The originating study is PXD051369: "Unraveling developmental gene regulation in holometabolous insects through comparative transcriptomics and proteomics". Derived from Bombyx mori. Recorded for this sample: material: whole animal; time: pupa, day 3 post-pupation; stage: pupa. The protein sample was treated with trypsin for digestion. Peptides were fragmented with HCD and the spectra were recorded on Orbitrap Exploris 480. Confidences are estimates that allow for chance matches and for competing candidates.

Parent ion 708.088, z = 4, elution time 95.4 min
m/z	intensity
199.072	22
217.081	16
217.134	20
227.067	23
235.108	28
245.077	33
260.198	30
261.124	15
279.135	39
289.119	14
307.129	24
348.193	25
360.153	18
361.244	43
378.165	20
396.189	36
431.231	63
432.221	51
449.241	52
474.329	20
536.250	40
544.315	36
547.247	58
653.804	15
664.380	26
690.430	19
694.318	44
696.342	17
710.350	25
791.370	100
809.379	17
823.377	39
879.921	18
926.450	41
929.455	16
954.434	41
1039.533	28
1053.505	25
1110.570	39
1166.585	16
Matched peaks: 217.081 (a2), 227.067 (b2-H2O), 245.077 (b2), 261.124 (internal YP), 396.189 (y7^2), 432.221 (y4), 547.247 (y5), 694.318 (y6), 791.370 (y7), 823.377 (b13-H2O^2), 879.921 (b14-H2O^2), 929.455 (b15-H2O^2), 954.434 (y8), 1053.505 (y9), 1166.585 (y10)
Peptide: EDIGTNLHHWHWHLVYPFDAADR, probability 0.90
PTMs: none; Elemental formula: C131H177N37O35; Calculated mass: 2828.3208 Da; Matched intensity: 43%; Precursor neutral mass: 2828.323 Da; Order taken from the database: E1-D2, I3-H13, A20-R23